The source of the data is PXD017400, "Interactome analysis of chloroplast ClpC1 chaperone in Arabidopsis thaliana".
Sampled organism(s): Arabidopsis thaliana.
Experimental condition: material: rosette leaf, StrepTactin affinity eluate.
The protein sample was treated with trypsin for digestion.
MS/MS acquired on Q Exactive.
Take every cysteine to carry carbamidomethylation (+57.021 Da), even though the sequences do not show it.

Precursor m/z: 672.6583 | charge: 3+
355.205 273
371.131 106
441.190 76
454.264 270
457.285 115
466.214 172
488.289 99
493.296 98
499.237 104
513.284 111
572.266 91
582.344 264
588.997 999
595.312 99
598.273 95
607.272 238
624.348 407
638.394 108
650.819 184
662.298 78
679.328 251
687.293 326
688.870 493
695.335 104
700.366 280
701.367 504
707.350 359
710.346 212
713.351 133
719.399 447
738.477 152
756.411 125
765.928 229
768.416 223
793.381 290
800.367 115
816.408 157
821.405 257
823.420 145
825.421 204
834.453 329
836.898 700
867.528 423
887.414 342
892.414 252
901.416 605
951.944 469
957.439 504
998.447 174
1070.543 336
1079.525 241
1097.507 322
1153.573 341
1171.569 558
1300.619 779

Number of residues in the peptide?
Residue count: 18.

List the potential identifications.
LTESGDIETIGRYDFDGK (confidence 99%)

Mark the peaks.
m/z 957.44: y8
m/z 1070.54: y9
m/z 1171.57: y10
m/z 1300.62: y11
m/z 650.82: y11^2+
m/z 707.35: y12^2+
m/z 793.38: y14^2+
m/z 836.90: y15^2+
m/z 901.42: y16^2+
m/z 951.94: y17^2+
m/z 1153.57: y10-18
m/z 892.41: y16-18^2+

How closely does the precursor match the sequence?
The theoretical value, m/z 672.6567, yields a relative error of +2.3 ppm.